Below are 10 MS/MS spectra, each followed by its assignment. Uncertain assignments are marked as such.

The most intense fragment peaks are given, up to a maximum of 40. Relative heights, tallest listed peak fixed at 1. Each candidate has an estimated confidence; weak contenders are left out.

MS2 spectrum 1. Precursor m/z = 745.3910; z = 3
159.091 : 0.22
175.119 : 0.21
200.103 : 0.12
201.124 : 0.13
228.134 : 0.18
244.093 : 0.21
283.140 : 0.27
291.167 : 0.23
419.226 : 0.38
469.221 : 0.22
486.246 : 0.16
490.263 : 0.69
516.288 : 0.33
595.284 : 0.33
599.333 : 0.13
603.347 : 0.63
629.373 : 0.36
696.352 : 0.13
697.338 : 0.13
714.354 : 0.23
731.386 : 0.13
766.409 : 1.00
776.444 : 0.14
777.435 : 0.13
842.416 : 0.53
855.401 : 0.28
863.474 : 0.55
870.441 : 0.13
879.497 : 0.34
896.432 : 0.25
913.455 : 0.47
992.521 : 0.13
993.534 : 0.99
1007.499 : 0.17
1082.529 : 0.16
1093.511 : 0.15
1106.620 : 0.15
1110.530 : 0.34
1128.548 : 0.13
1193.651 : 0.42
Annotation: 291.167 (y3), 419.226 (y5), 490.263 (y6), 603.347 (y7), 766.409 (y8), 879.497 (y9), 993.534 (y10), 1106.620 (y11), 1193.651 (y12), 486.246 (b3), 599.333 (b4), 714.354 (b5), 842.416 (b6), 913.455 (b7), 1128.548 (b9), 283.140 (b2-NH3), 469.221 (b3-NH3), 696.352 (b5-H2O), 697.338 (b5-NH3), 896.432 (b7-NH3), 1110.530 (b9-H2O), 1007.499 (b18-NH3++), 200.103 (QA internal), 201.124 (SL internal), 228.134 (LN internal), 244.093 (DQ internal), 159.091 (imm. W)
Proposed sequence: QK[Carbamyl]WIDQAQSLNLYIAGASGK, 65% or [Carbamyl]-QKWIDQAQSLNLYIAGASGK, 25%
The doubt is over which residue is modified.

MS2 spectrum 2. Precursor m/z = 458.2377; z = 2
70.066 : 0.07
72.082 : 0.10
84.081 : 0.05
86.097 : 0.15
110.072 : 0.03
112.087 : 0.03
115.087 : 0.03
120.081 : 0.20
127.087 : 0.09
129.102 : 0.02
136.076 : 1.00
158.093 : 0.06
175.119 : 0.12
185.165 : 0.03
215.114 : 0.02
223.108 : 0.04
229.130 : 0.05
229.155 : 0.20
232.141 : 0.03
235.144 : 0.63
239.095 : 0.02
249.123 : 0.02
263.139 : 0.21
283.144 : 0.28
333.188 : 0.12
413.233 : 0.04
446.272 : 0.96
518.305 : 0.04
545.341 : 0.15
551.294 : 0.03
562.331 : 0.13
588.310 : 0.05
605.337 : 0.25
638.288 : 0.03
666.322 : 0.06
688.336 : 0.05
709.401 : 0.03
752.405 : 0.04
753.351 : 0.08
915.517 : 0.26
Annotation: 175.119 (y1), 518.305 (y4), 605.337 (y5), 752.405 (y6), 158.093 (y1-NH3), 588.310 (y5-NH3), 283.144 (a2), 112.087 (imm. R-NH3), 120.081 (imm. F), 136.076 (imm. Y)
Proposed sequence: YFSTAK[Carbamyl]R, 70%

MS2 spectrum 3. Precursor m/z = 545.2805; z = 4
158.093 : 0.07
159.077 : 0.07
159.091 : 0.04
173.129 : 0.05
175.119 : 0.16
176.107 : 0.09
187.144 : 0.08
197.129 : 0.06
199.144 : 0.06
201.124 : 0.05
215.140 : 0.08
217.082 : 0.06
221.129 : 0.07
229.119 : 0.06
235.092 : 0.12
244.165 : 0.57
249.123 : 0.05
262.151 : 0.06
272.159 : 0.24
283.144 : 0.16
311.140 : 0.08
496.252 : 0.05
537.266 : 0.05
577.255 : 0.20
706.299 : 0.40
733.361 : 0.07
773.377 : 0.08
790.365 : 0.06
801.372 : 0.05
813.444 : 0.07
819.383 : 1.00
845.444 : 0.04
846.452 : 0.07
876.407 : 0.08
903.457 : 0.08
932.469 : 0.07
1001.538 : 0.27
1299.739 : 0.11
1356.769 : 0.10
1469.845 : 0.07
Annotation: 175.119 (y1), 1001.538 (y9), 1299.739 (y12), 1469.845 (y14), 249.123 (b2), 158.093 (y1-NH3), 221.129 (a2)
Proposed sequence: FTE[Carbamidomethyl]NC[Carbamidomethyl]GIGIKPVSQEGTKR, 25% or [Carbamidomethyl]-FTENC[Carbamidomethyl]GIGIKPVSQEGTKR, 5% or FTENC[Carbamidomethyl]GIGIK[Carbamidomethyl]PVSQEGTKR, 5%
The doubt is over which residue is modified.

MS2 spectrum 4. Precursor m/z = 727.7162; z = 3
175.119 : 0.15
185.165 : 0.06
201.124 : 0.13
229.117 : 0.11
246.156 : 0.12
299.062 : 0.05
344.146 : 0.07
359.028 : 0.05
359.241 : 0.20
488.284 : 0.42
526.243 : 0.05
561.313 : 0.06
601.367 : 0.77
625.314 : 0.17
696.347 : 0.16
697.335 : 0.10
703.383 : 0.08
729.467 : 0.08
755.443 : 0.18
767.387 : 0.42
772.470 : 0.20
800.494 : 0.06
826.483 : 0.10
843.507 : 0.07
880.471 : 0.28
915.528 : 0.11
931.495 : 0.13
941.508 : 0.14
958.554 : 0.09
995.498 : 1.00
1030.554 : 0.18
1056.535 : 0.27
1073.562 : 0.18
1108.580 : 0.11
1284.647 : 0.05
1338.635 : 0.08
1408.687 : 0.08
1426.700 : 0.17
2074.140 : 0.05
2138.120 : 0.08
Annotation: 175.119 (y1), 246.156 (y2), 359.241 (y3), 488.284 (y4), 601.367 (y5), 772.470 (y6), 843.507 (y7), 1073.562 (y9), 526.243 (b5), 625.314 (b6), 696.347 (b7), 767.387 (b8), 880.471 (b9), 995.498 (b10), 1108.580 (b11), 1338.635 (b13), 755.443 (y6-NH3), 826.483 (y7-NH3), 941.508 (y8-NH3), 1056.535 (y9-NH3), 1284.647 (y11-NH3), 561.313 (b6-CH4SO), 931.495 (b10-CH4SO), 201.124 (ID-CO internal), 229.117 (ID internal), 344.146 (DID internal)
Proposed sequence: AM[Oxidation]GLHVAAIDIDDAK[Carbamyl]LELAR, 90%

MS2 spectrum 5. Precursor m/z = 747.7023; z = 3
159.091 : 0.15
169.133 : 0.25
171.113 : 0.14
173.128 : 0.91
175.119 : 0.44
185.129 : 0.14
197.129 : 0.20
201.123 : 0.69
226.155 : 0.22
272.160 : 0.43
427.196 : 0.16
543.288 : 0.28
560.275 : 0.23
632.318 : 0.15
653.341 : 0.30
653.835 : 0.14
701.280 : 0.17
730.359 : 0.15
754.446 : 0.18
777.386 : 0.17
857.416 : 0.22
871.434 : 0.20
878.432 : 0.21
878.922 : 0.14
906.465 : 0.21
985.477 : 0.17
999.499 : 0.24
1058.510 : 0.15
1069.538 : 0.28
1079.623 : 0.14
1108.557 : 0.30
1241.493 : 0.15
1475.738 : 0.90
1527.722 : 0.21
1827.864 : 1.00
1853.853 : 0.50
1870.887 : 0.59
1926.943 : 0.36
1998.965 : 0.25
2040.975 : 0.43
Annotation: 175.119 (y1), 906.465 (y8), 1069.538 (y9), 878.432 (y14++), 1870.887 (y15), 985.477 (y16++), 2040.975 (y17), 201.123 (b2), 272.160 (b3), 543.288 (b6), 1853.853 (y15-NH3), 173.128 (a2), 171.113 (AV internal), 185.129 (LA internal)
Proposed sequence: SLAVDGK[Succinyl]TYHYYSLPEAAR, 40%

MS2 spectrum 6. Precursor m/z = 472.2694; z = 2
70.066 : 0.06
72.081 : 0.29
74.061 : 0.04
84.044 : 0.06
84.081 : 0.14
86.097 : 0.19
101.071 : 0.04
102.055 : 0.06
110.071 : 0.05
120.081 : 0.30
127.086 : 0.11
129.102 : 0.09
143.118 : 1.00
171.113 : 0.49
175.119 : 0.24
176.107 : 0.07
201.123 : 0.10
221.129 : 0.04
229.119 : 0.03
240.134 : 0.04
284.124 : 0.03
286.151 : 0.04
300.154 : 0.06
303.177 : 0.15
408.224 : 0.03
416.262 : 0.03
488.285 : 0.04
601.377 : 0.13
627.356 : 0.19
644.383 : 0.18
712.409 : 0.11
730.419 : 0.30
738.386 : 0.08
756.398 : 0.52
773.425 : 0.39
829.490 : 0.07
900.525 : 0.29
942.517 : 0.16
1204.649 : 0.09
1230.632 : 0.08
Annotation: 175.119 (y1), 303.177 (y2), 416.262 (y3), 644.383 (y5), 773.425 (y6), 171.113 (b2), 300.154 (b3), 286.151 (y2-NH3), 627.356 (y5-NH3), 756.398 (y6-NH3), 143.118 (a2), 201.123 (VE-CO internal), 229.119 (VE internal), 72.081 (imm. V), 84.044 (imm. E-H2O), 86.097 (imm. L/I), 101.071 (imm. Q), 102.055 (imm. E)
Proposed sequence: AVEK[Carbamyl]GLQR, 90%

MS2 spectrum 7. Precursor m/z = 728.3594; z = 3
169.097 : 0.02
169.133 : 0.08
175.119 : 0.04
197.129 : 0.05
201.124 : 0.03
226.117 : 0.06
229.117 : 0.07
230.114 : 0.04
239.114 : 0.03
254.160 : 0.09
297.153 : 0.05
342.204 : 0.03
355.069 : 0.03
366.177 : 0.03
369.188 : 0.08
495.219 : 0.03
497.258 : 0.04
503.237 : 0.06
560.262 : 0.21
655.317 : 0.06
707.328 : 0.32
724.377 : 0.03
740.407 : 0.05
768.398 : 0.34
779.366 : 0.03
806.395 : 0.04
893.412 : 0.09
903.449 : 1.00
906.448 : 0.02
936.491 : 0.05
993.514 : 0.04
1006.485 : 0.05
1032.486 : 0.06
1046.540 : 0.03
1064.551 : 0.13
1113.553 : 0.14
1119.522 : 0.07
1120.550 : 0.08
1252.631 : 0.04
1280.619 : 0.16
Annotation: 175.119 (y1), 503.237 (y4), 560.262 (y5), 707.328 (y6), 806.395 (y7), 903.449 (y8), 1032.486 (y9), 1119.522 (y10), 254.160 (b2), 369.188 (b3), 655.317 (b6), 768.398 (b7), 936.491 (b9), 993.514 (b10), 497.258 (b10++), 1064.551 (b11), 1280.619 (b13), 1046.540 (b11-H2O), 740.407 (a7), 1252.631 (a13), 169.097 (PA internal), 169.133 (PV-CO internal), 197.129 (PV internal), 226.117 (PAG internal), 230.114 (QT internal), 297.153 (PAGA internal)
Proposed sequence: RPN[Deamidated]GQTLPAGASEPVFGPC[Carbamidomethyl]AR, 98%

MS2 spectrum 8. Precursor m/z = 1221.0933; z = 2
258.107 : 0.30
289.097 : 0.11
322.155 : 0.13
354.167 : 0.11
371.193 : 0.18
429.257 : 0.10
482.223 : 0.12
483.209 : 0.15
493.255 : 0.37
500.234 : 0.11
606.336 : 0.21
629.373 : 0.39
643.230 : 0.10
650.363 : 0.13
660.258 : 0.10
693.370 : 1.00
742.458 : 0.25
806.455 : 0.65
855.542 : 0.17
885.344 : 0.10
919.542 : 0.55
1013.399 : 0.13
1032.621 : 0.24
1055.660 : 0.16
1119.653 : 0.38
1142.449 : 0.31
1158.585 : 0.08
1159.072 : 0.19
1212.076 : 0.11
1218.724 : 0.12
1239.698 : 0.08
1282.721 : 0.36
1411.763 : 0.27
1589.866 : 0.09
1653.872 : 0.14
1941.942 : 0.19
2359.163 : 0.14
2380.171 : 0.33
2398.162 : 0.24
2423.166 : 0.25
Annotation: 322.155 (y2), 493.255 (y3), 606.336 (y4), 693.370 (y5), 806.455 (y6), 919.542 (y7), 1032.621 (y8), 1119.653 (y9), 1282.721 (y10), 1411.763 (y11), 1653.872 (y13), 1941.942 (y15), 258.107 (b2), 371.193 (b3), 500.234 (b4), 660.258 (b5), 429.257 (y3-CH4SO), 629.373 (y5-CH4SO), 742.458 (y6-CH4SO), 855.542 (y7-CH4SO), 1055.660 (y9-CH4SO), 1218.724 (y10-CH4SO), 1589.866 (y13-CH4SO), 354.167 (b3-NH3), 482.223 (b4-H2O), 483.209 (b4-NH3), 643.230 (b5-NH3), 885.344 (b7-NH3), 1013.399 (b8-NH3), 1142.449 (b9-NH3), 1212.076 (parent-H2O++), 289.097 (C[Carbamidomethyl]Q internal)
Proposed sequence: QEIEC[Carbamidomethyl]QNQEYSLLLSIK[Carbamyl]M[Oxidation]R, 90%

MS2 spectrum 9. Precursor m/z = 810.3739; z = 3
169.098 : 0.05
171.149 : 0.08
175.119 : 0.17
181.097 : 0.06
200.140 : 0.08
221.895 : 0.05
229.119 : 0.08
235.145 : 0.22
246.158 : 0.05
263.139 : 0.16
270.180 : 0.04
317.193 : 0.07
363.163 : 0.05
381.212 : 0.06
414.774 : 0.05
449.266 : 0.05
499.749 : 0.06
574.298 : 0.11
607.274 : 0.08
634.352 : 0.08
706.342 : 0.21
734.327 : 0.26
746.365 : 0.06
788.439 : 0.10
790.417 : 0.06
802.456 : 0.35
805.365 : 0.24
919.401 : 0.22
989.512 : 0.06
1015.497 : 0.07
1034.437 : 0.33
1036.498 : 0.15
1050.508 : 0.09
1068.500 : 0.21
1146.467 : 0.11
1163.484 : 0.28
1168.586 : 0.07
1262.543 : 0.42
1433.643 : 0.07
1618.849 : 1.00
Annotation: 175.119 (y1), 246.158 (y2), 317.193 (y3), 574.298 (y5), 734.327 (y6), 805.365 (y7), 919.401 (y8), 1034.437 (y9), 1163.484 (y10), 1262.543 (y11), 263.139 (b2), 607.274 (b5), 706.342 (b6), 1068.500 (b9), 1146.467 (y10-NH3), 235.145 (a2), 229.119 (VE internal), 270.180 (AVV internal)
Proposed sequence: YVESQVYQAVVEN[Deamidated]NAC[Carbamidomethyl]EQAAR, 90% or YVESQVYQAVVENN[Deamidated]AC[Carbamidomethyl]EQAAR, 5%
The doubt is over which residue is modified.

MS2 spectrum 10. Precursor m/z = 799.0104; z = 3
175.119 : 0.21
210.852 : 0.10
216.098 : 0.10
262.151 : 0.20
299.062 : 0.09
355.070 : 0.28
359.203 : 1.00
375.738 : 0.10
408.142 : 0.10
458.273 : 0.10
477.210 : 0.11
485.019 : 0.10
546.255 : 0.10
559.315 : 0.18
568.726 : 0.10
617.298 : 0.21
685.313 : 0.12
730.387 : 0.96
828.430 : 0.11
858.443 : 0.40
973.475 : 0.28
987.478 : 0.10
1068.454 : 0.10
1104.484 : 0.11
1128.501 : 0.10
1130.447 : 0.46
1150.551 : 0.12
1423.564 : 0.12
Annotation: 175.119 (y1), 262.151 (y2), 359.203 (y3), 458.273 (y4), 559.315 (y5), 730.387 (y7), 858.443 (y9), 973.475 (y10), 477.210 (b4), 685.313 (b6), 1130.447 (b10), 216.098 (QS internal), 408.142 (DYE internal)
Proposed sequence: [Carbamidomethyl]-FTGNHAQSDDYEDGAGNTVPSR, 55% or FTGNH[Carbamidomethyl]AQSDDYEDGAGNTVPSR, 15%
The doubt is over which residue is modified.

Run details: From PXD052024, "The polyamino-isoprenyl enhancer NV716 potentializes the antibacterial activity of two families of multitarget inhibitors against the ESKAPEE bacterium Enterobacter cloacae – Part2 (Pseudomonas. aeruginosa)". Sample source (organism): Pseudomonas aeruginosa BWHPSA046. Peptides were generated by digestion with trypsin. The spectra were recorded on Q Exactive Plus. These are deconvoluted peaks, so an ion of higher charge, the precursor included, can appear at its 1+ m/z.